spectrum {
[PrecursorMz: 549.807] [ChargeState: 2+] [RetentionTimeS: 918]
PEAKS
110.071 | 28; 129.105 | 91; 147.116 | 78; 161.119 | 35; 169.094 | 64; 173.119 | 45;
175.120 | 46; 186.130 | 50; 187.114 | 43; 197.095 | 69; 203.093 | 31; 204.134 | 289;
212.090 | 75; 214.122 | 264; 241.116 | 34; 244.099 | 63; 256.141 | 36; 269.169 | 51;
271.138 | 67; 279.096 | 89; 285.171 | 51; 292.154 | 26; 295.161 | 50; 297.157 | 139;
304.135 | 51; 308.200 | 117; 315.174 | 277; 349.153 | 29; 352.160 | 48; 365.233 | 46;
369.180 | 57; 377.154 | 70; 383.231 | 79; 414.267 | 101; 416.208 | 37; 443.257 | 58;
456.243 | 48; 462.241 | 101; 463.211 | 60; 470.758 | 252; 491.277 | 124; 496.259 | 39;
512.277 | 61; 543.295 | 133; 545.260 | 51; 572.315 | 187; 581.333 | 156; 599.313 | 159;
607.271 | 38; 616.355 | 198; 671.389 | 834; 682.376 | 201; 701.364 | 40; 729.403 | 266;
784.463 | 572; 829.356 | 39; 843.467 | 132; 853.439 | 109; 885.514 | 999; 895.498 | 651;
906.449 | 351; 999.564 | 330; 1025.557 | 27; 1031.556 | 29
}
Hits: {"VNTLVRPDGK": 0.99}
Modified residues: none; Calculated mass: 1097.6193 Da; Measured neutral mass: 1097.599 Da
Fragment matches:
ion	m/z
y1	147.116
b2-NH3	197.095
y2	204.134
b2	214.122
b3-H2O	297.157
y4	416.208
y8^2+	443.257
y9-H2O^2+	491.277
y5	572.315
y6	671.389
y7	784.463
y8	885.514
b8	895.498
y9	999.564

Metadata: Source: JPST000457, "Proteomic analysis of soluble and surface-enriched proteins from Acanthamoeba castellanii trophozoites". The sample: organism: Acanthamoeba castellanii; material: trophozoite cells; method: SDS-PAGE gel bands, nanoESI LC-MS/MS. Protein digestion was performed with trypsin.